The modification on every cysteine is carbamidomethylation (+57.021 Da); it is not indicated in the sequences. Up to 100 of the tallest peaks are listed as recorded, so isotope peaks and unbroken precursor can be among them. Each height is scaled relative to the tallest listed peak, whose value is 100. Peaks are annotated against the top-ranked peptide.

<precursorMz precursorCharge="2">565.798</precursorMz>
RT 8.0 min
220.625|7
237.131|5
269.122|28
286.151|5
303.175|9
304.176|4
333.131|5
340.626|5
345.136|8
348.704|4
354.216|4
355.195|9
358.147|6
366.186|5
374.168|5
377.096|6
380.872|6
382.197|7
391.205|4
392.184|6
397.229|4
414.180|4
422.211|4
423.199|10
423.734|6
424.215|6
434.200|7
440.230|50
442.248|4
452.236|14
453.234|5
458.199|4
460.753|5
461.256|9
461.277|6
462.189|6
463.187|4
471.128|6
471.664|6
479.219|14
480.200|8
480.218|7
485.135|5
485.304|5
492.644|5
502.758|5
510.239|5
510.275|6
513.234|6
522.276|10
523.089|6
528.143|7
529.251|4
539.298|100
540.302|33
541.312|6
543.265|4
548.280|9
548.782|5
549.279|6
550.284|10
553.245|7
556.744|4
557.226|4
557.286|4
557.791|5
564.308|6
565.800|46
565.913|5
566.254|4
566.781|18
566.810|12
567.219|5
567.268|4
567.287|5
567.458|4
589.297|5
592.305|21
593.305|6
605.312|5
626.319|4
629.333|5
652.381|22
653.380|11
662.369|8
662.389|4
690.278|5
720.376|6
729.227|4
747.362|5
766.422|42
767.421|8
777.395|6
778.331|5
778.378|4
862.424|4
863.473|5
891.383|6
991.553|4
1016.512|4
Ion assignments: 303.175 (y2 +QR); 440.230 (y3 +H); 539.298 (y4 +V); 652.381 (y5 +I); 766.422 (y6 +N); 863.473 (y7 +P); 460.753 (y8^2+ +G); 479.219 (b5); 592.305 (b6 +I); 286.151 (y2-NH3); 522.276 (y4-NH3); 452.236 (y8-NH3^2+); 462.189 (b5-NH3); 564.308 (a6); 557.286 (prec-NH3^2+); 565.800 (prec^2+); 269.122 (int(GPN)); 304.176 (y2 isotope); 480.218 (b5 isotope); 540.302 (y4 isotope); 557.791 (prec-NH3^2+ isotope); 593.305 (b6 isotope); 653.380 (y5 isotope); 767.421 (y6 isotope)
Call: [Glu->pyro-Glu]-EVGPNIVHQR
Certainty: more likely than not, 75%
Lower-ranked matches: another sequence or form (less likely, 25%)
Measured neutral mass: 1129.581 Da

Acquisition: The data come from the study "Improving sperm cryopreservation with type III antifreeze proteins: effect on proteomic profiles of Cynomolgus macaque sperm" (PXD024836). Recorded for this sample: organism: Macaca fascicularis; material: sperm. Digestion of the proteins employed trypsin. Measurements were performed with timsTOF Pro as the instrument.